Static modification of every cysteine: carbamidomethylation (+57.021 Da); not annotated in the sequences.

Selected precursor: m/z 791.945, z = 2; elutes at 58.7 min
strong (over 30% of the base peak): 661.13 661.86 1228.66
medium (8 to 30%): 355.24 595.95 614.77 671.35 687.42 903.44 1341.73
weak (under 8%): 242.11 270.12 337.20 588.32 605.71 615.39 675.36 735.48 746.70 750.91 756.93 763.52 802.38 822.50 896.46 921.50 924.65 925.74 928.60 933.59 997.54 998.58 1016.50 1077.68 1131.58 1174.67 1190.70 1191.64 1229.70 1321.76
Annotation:
| m/z | ion |
|---|---|
| 588.32 | y5 |
| 687.42 | y6 +V |
| 802.38 | y7 +D |
| 903.44 | y8 +T |
| 1016.50 | y9 +L |
| 1131.58 | y10 +D |
| 1228.66 | y11 +P |
| 614.77 | y11++ |
| 1341.73 | y12 +I |
| 671.35 | y12++ |
| 735.48 | y13++ +K |
| 242.11 | b2 +IK |
| 355.24 | b3 +I |
| 896.46 | b8 |
| 998.58 | y9-H2O |
| 337.20 | b3-H2O |
| 763.52 | b7-H2O |
| 1229.70 | y11 M+1 |
What it could be:
1. IKIPDLTDVNAIDR, probability 0.99
Monoisotopic mass: 1581.8726 Da
Bond coverage: 9 of 13
Stretches of unproven order: N10-R14

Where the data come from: Organisms in this study: Mus musculus and Rattus norvegicus. Sample conditions: material: brain membrane fraction; treatment: affinity purification with anti-GBRG2; method: Orbitrap Elite, CID top10. Digestion enzyme: trypsin. Expect fragment mass errors of up to 0.5 m/z.